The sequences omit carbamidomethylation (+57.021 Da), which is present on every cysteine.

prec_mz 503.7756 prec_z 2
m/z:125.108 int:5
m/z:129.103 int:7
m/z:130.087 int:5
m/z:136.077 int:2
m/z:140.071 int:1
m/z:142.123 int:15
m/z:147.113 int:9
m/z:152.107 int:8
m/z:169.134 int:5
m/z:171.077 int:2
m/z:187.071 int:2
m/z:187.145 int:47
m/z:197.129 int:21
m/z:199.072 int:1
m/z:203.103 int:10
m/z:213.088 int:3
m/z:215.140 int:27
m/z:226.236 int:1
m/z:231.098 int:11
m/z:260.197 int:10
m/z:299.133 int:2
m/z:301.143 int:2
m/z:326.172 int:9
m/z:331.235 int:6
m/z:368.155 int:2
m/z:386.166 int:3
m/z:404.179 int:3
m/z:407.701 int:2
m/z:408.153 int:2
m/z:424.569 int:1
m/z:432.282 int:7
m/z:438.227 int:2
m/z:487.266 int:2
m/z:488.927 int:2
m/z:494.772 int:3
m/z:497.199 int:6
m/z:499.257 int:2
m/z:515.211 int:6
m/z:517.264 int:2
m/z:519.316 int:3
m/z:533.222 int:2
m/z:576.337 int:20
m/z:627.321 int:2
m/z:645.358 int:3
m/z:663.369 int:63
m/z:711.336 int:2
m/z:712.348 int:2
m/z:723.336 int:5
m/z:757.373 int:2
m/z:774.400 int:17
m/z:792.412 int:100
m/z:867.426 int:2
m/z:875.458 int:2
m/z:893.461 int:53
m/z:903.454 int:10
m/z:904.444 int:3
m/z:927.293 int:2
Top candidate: LTESGSTALK
Estimated confidence: high
PTMs: none | Chemical formula: C42H75N11O17 | Calculated mass: 1005.5342 Da | Mass error: +2.4 ppm | Share of listed intensity explained: 80% | Bond coverage: 9 of 9 | Observed mass: 1005.537 Da | Residues the ladder does not order: none
Ion assignments:
147.113: y1
260.197: y2
331.235: y3
432.282: y4
519.316: y5
576.337: y6
663.369: y7
792.412: y8
893.461: y9
215.140: b2
129.103: y1-H2O
130.087: y1-NH3
645.358: y7-H2O
774.400: y8-H2O
875.458: y9-H2O
438.227: y9-H2O^2
197.129: b2-H2O
326.172: b3-H2O
187.145: a2
494.772: precursor-H2O^2
203.103: TE-CO internal
213.088: TE-H2O internal
231.098: TE internal

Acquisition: Derived from Homo sapiens. Dissociation method: HCD.